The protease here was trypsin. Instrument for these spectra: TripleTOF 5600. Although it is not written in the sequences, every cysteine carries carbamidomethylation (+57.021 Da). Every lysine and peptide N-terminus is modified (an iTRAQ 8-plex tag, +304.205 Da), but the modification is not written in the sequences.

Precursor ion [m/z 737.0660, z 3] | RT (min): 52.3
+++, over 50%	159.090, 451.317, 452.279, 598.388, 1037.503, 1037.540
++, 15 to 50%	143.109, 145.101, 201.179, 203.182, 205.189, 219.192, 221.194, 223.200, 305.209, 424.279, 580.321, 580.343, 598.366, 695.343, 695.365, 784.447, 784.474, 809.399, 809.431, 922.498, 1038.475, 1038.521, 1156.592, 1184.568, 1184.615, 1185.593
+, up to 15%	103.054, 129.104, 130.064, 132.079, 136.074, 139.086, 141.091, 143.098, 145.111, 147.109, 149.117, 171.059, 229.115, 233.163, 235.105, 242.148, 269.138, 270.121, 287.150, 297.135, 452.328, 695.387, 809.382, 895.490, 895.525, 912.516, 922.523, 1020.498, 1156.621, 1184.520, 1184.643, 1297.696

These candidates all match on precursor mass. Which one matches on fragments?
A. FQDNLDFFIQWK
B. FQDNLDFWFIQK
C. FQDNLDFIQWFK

Option C.

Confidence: 99%
Peak labels:
* 1037.503 = b6
* 451.317 = y1
* 598.388 = y2
* 452.279 = b1
* 159.090 = imm. W
* 1184.568 = b7
* 809.399 = b4
* 695.365 = b3
* 784.474 = y3
* 305.209 = intact tag
* 580.343 = b2
* 424.279 = a1
* 922.498 = b5
* 1156.592 = a7
* 895.490 = y4-NH3
* 1297.696 = b8
* 1020.498 = b6-NH3
* 242.148 = int IQ
* 912.516 = y4